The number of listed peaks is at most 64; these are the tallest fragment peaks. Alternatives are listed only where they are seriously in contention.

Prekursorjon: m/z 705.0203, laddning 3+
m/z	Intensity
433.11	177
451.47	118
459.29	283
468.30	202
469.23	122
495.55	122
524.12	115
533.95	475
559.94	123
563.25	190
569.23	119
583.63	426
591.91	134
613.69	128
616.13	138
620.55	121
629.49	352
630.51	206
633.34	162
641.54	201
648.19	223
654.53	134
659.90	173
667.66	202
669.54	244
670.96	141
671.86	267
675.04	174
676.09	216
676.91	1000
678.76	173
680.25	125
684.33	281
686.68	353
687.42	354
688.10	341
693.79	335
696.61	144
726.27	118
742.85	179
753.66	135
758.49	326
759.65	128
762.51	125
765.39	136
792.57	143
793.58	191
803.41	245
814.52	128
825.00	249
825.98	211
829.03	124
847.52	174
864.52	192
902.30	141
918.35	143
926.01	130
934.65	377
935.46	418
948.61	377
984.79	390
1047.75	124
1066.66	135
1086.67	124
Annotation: 459.29 y4, 629.49 y6, 758.49 y7, 948.61 y8, 675.04 y12++, 902.30 y17++, 569.23 b5, 765.39 b7, 864.52 b8, 935.46 b9, 468.30 b9++, 533.95 b10++, 583.63 b11++, 742.85 b13++, 934.65 b17++, 759.65 y7 M+1
Interpretation: YM(ox)NSGPVVAMVW(kyn)EGLNVVK
Confidence: moderate
Precursor neutral mass: 2112.039 Da

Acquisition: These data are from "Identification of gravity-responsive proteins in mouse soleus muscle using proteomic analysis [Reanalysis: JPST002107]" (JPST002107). The sample was prepared from Mus musculus. Sample conditions: strain: C57BL/6J; material: soleus muscle; treatment: hypergravity. Enzyme used for proteolysis: trypsin. The peptides were measured on LTQ Orbitrap Elite. MS2 resolution: low (0.5 m/z tolerance).